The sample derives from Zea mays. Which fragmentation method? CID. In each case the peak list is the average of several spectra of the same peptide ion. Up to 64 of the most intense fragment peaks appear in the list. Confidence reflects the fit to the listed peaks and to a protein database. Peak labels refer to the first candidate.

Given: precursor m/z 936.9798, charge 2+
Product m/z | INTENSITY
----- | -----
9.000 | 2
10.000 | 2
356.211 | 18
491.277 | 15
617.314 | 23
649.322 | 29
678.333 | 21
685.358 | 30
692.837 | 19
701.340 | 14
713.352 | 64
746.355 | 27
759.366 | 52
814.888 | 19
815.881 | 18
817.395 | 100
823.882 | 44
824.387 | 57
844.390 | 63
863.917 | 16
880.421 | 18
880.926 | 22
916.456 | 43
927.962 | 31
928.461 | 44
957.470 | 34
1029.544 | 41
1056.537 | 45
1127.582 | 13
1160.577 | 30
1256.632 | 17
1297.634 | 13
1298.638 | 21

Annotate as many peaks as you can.
y5: 617.314
y6: 746.355
y7: 817.395
y8: 916.456
y9: 1029.544
y10: 1160.577
y11: 1297.634
y11 2+: 649.322
y13 2+: 759.366
y14 2+: 823.882
y15 2+: 880.421
b3: 356.211
b6: 713.352
b7: 844.390
b8: 957.470
b9: 1056.537
b10: 1127.582
b12 2+: 692.837
b15 2+: 863.917
y14-H2O 2+: 814.888
a6: 685.358
p-H2O 2+: 927.962
p-NH3 2+: 928.461
y14 2+ 13C: 824.387
y15 2+ 13C: 880.926
y11 13C: 1298.638

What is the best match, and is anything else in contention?
LLEYGHMLVAEQENVK, probability 99%

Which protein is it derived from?
Ribulose bisphosphate carboxylase/oxygenase activase, chloroplastic (RCA1, Q9ZT00), residues 389 to 404.

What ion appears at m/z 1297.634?
The identity of the m/z 1297.634 peak is y11: the last 11 residues (HMLVAEQENVK), charge 1+.

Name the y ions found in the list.
y5, y6, y7, y8, y9, y10, y11, y13, y14 and y15.

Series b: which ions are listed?
b3, b6, b7, b8, b9, b10, b12 and b15.